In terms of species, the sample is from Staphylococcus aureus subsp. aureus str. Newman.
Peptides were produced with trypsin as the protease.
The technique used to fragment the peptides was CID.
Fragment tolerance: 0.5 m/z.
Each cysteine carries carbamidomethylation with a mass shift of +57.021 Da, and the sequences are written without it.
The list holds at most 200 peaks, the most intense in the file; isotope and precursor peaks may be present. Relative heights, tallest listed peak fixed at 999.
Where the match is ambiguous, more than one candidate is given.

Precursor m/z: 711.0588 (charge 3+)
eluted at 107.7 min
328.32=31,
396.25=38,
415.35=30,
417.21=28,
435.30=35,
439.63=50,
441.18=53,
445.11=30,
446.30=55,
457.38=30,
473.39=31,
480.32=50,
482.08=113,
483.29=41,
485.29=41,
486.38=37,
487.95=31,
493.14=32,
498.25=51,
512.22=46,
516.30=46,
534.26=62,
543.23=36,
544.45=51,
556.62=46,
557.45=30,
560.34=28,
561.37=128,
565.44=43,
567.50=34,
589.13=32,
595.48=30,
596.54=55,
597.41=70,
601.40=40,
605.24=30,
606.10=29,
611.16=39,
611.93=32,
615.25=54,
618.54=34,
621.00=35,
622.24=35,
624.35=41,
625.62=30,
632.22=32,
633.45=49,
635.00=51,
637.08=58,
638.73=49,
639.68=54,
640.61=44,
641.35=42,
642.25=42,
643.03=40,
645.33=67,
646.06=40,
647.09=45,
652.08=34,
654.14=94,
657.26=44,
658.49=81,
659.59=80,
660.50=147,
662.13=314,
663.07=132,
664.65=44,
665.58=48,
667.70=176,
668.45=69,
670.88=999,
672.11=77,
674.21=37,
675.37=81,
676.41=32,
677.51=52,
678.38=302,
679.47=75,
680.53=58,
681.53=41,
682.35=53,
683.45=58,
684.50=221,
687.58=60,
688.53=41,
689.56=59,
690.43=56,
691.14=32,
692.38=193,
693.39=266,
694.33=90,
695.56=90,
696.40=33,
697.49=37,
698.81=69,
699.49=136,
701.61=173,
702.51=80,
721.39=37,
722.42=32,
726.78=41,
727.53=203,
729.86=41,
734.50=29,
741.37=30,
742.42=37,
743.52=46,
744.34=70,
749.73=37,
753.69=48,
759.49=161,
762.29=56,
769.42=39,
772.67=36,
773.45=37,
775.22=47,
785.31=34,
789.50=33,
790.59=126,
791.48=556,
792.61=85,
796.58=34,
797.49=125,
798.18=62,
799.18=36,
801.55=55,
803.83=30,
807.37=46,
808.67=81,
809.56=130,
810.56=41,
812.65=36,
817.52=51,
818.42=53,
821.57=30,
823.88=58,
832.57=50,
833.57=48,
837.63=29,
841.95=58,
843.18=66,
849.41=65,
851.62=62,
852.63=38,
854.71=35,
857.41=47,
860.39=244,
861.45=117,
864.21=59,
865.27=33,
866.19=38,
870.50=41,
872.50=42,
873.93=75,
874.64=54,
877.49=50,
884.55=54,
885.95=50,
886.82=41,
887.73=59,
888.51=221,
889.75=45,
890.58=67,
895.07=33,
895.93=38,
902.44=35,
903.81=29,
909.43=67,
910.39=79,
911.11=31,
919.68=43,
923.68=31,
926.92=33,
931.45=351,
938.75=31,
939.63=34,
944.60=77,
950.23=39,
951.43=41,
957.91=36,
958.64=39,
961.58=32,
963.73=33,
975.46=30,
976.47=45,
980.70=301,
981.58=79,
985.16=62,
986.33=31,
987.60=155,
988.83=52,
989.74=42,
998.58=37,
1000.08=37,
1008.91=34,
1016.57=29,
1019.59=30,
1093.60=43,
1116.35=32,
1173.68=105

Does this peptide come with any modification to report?
Yes, the peptide bears a heavy SILAC label on K1 and a heavy SILAC label on K19.

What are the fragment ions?
y(4) 498.25
y(5) 597.41
b(12)++ 667.70
y(12)++ 670.88
b(6) 678.38
b(6) 13C 679.47
y(6) 684.50
y(13)++ 727.53
b(7) 791.48
b(7) 13C 792.61
y(7) 797.49
b(15)-H2O++ 808.67
y(8) 884.55
b(8) 888.51
b(9) 1019.59

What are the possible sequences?
K[+8.0142]DEALIIPMNNSISVTLEK[+8.0142] (prob. 99%)

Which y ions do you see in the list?
y4, y5, y6, y7, y8, y12 and y13.